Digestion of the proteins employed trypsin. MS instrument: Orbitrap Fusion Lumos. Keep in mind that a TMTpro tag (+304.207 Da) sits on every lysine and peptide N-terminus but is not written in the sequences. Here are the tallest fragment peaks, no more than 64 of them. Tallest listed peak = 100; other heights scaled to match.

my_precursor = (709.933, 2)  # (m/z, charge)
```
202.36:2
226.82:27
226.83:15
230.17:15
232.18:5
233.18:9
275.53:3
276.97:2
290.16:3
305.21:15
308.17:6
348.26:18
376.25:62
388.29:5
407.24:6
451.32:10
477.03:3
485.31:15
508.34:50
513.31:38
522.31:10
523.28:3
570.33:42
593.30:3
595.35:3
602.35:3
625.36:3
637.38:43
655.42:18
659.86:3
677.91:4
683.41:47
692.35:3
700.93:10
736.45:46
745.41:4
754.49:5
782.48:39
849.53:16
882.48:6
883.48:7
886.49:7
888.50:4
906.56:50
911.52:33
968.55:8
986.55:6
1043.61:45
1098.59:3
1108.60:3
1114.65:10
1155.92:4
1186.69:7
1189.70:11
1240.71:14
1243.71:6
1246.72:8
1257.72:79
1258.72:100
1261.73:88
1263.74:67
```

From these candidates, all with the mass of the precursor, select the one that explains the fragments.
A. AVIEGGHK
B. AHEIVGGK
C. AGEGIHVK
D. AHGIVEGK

Choice D, AHGIVEGK.

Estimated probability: 0.99
Ion assignments: b1 at 376.25; y6 at 906.56; y2 at 508.34; b4 at 683.41; y4 at 736.45; y7 at 1043.61; y3 at 637.38; b3 at 570.33; b5 at 782.48; b2 at 513.31; b6 at 911.52; a1 at 348.26; a4 at 655.42; y5 at 849.53; a2 at 485.31; intact tag at 305.21; precursor-H2O 2+ at 700.93; y1 at 451.32; y7 2+ at 522.31; b7 at 968.55; internal-HGIV at 407.24; internal-HGI at 308.17; a5 at 754.49